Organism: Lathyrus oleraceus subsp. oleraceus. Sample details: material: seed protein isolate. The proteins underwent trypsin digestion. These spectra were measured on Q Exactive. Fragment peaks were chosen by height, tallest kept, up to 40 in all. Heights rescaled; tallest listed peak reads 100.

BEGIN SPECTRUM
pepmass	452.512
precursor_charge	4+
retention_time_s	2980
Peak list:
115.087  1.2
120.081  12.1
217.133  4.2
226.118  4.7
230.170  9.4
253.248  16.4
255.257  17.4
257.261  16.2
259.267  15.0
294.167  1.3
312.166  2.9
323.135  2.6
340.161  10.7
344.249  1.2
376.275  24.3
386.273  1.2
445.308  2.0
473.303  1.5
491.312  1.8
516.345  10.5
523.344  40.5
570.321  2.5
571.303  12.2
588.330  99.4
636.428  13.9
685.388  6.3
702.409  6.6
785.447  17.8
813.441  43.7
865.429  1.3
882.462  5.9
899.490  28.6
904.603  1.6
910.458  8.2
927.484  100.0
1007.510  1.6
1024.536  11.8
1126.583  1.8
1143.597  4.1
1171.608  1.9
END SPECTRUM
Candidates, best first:
#1 [TMT6plex]-RSDPQNPFIFK[TMT6plex]: almost certain, 99%
Cleavages seen: 10 of 10
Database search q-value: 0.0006
Observed mass: 1806.019 Da
Ions assigned:
immonium F: 120.08
internal PQ: 226.12
intact tag: 230.17
internal PQN: 340.16
y1: 376.28
b1: 386.27
a2: 445.31
b2: 473.30
y2: 523.34
b3-H2O: 570.32
b3-NH3: 571.30
b3: 588.33
y3: 636.43
b4: 685.39
a5: 785.45
b5: 813.44
a6: 899.49
b6-NH3: 910.46
b6: 927.48
b7-NH3: 1007.51
b7: 1024.54
b8: 1171.61